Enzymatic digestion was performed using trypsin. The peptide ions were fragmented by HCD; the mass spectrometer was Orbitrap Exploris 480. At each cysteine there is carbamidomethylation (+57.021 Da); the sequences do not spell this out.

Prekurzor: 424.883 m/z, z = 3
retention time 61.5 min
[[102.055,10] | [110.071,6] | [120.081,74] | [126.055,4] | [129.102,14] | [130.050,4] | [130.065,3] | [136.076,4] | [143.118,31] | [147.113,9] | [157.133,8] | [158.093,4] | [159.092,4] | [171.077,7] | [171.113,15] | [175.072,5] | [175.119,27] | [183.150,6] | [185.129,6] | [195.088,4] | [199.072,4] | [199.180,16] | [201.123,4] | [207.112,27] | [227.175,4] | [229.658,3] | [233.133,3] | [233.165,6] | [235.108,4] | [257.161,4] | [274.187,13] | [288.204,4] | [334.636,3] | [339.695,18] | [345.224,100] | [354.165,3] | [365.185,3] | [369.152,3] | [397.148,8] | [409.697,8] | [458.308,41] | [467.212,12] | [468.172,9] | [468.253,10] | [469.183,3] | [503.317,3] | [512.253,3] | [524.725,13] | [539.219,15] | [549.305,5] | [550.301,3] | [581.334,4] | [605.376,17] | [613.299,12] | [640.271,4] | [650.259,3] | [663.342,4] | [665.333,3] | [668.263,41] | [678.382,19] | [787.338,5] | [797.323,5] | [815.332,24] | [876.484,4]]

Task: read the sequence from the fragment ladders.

The neutral mass of the precursor (m/z 424.883, 3+) is 1271.627 Da.

Beginning at water plus a proton (19.018), read the y ions from the C-terminus:
y1 175.119: +156.101 = R
y2 274.187: +99.068 = V
y3 345.224: +71.037 = A
y4 458.308: +113.084 = L/I
y5 605.376: +147.068 = F
The last y ion falls 667.26 short of MH+, which corresponds to a gap of unknown composition

b ions, from the N-terminus, starting at a proton (1.007):
b? 397.148: +396.141 = a gap of unknown composition
b? 539.219: +142.071 = a mass that would fit A + A
b? 668.263: +129.044 = E
b? 815.332: +147.069 = F

Reading, N- to C-terminus: [gap 396.141][gap 142.071]EFLAVR (unresolved stretches are given as masses). Each L may be isoleucine.

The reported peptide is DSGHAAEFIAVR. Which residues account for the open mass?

396.141 = DSGH (calculated 396.139)
142.071 = AA (calculated 142.074)
The whole peptide comes to 1271.626 Da, against 1271.627 measured.

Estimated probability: 0.99
Annotation:
175.119 y1+
274.187 y2+
345.224 y3+
458.308 y4+
229.658 y4++
605.376 y5+
397.148 b4+
539.219 b6+
668.263 b7+
334.636 b7++
815.332 b8+
158.093 y1-NH3+
257.161 y2-NH3+
797.323 b8-H2O+
175.072 a2+
369.152 a4+
640.271 a7+
787.338 a8+
143.118 int(AV-CO)
157.133 int(IA-CO)
171.113 int(AV)
185.129 int(IA)
195.088 int(GH)
102.055 immonium E
110.071 immonium H
120.081 immonium F